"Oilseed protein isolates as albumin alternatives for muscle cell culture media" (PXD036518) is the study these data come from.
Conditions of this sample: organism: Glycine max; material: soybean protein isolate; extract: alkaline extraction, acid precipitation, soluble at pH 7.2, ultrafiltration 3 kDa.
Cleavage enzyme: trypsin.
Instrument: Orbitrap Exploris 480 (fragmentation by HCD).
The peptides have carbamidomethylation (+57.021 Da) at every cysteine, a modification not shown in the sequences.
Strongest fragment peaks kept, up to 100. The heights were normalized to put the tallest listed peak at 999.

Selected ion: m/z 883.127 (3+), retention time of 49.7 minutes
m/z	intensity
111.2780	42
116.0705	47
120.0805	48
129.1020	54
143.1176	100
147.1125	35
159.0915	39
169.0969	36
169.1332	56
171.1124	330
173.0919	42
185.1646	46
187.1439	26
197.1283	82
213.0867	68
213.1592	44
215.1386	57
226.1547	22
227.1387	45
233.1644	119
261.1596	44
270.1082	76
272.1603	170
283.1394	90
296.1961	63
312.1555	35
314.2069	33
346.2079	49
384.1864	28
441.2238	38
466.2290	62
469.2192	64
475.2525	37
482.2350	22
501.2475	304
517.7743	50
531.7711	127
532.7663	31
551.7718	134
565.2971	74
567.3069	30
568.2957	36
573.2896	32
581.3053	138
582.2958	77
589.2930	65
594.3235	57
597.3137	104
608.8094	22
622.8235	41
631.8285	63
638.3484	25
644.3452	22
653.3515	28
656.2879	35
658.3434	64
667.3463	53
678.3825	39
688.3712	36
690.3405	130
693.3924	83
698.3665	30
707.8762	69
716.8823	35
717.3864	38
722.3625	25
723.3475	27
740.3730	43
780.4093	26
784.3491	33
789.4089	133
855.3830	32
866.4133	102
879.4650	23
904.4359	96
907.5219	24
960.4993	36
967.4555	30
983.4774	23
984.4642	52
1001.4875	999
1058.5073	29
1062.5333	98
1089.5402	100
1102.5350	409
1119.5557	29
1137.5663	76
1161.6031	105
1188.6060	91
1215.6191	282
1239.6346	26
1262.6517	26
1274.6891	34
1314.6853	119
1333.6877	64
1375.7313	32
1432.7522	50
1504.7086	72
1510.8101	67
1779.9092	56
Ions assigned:
129.1020 y1-H2O
143.1176 a2
147.1125 y1
159.0915 imm. W
169.0969 int(PA)
169.1332 int(PV-CO)
171.1124 b2
173.0919 int(AT)
185.1646 int(VI-CO)
187.1439 int(IT-CO)
197.1283 int(PV)
213.0867 int(DP)
213.1592 int(VI)
215.1386 int(IT)
226.1547 int(KP)
270.1082 int(PGD)
272.1603 b3
283.1394 int(PAN)
296.1961 int(PVV)
312.1555 int(DPV)
314.2069 int(VIT)
346.2079 y3
384.1864 int(TPAN)
466.2290 int(PGDPV)
469.2192 int(PANW)
475.2525 y4
501.2475 y9++
551.7718 y10++
565.2971 int(PGDPVV)
589.2930 y5
597.3137 int(PANWK)
608.8094 b12-H2O++
656.2879 int(PDVTNE)
658.3434 b13-H2O++
667.3463 b13++
690.3405 y6
707.8762 b14-H2O++
716.8823 b14++
717.3864 b14++ isotope
722.3625 b7-H2O
723.3475 b7-NH3
740.3730 b7
789.4089 y7
904.4359 y8
983.4774 y9-H2O
984.4642 y9-NH3
1001.4875 y9
1102.5350 y10
1119.5557 b11-H2O
1137.5663 b11
1188.6060 y22++
1215.6191 y11
1314.6853 y12
1333.6877 b13
1432.7522 b14
1510.8101 y14
1779.9092 y17
Ranking: {"VATPANWKPGDPVVITPDVTNEQAK": 0.99}
Molecular formula: C118H187N31O38
Theoretical neutral mass: 2646.3653 Da
Explained intensity: 72%
Cleavages seen: 16 of 24
Observed mass: 2646.359 Da
Residues whose order the peaks leave open: V1-A2, P4-W7, P9-D11, P12-V13, Q23-A24